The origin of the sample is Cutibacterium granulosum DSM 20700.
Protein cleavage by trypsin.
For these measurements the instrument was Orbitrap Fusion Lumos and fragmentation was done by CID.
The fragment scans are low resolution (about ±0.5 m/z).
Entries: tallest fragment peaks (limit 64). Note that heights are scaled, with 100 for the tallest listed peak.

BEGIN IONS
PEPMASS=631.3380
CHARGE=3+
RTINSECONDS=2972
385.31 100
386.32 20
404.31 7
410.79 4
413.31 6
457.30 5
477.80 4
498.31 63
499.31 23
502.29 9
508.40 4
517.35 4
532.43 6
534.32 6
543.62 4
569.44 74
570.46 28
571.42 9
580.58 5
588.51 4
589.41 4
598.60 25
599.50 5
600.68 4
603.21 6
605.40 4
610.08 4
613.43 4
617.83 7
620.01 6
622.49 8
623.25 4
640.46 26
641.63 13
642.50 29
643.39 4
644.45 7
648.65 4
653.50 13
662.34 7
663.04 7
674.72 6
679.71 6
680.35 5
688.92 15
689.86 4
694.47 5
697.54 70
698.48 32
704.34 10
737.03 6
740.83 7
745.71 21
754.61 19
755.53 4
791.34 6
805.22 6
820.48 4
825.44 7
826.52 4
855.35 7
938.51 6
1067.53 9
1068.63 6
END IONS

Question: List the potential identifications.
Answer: MKLETTSFEQGAAIPLR
Certainty: almost certain, 99%

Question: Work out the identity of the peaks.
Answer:
mz,ion
385.31,y(3)
386.32,y(3) 13C
413.31,y(8)(2+)
477.80,y(9)(2+)
498.31,y(4)
499.31,y(4) 13C
502.29,b(4)
534.32,b(9)(2+)
569.44,y(5)
570.46,y(5) 13C
598.60,b(10)(2+)
622.49,y(6)-H2O
640.46,y(6)
641.63,y(6) 13C
653.50,b(12)-H2O(2+)
662.34,b(12)(2+)
688.92,b(13)-H2O(2+)
697.54,y(7)
698.48,y(7) 13C
704.34,b(6)
754.61,b(14)(2+)
791.34,b(7)
825.44,y(8)
826.52,y(8) 13C
938.51,b(8)
1067.53,b(9)
1068.63,b(9) 13C

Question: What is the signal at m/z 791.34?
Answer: For m/z 791.34, the assignment is b(7): the first 7 residues (MKLETTS), charge 1+.

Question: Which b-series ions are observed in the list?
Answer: b4, b6, b7, b8, b9, b10, b12 and b14.

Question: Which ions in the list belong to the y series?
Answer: y3, y4, y5, y6, y7, y8 and y9.

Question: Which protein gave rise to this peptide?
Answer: Phosphatidylethanolamine-binding protein (H641_04109, U1EZE9), residues 1 to 17 (not unique: other genes encoding it, 1).